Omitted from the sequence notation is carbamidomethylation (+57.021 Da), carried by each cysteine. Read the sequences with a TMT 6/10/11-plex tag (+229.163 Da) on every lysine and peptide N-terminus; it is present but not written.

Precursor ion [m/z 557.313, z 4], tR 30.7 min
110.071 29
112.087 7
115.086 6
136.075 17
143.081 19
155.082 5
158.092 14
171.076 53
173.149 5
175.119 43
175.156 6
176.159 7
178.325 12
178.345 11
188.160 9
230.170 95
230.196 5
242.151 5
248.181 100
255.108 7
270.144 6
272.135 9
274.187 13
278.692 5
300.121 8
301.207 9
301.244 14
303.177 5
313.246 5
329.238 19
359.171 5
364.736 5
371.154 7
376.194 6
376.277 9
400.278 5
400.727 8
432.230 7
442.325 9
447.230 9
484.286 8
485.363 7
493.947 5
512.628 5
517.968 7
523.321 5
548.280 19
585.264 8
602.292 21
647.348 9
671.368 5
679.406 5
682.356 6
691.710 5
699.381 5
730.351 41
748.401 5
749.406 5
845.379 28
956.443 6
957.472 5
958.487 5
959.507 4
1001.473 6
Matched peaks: 175.12 is y1 +R, 376.19 is y3 +SN, 447.23 is y4 +A, 548.28 is y5 +T, 647.35 is y6 +V, 748.40 is y7 +T, 301.21 is b1 +A, 400.28 is b2 +V, 278.69 is b3++ +R, 400.73 is b5++ +ED, 158.09 is y1-NH3, 272.14 is y2-NH3, 359.17 is y3-NH3, 112.09 is imm. R-NH3, 136.08 is imm. Y, 230.17 is whole tag
Match: AVREDKGTYTVTASNR - confident
Calculated mass: 2225.2170 Da
Matched intensity: 31%
Bonds covered: 10 of 15
From protein: Titin (TTN, Q8WZ42)
Location: 16394-16409
Organism: Homo sapiens
Observed mass: 2225.223 Da

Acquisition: The sample is from Homo sapiens. Sample details: material: lower extremity artery. The digestion used trypsin. Fragmentation was carried out by HCD, with TripleTOF 5600 as the instrument.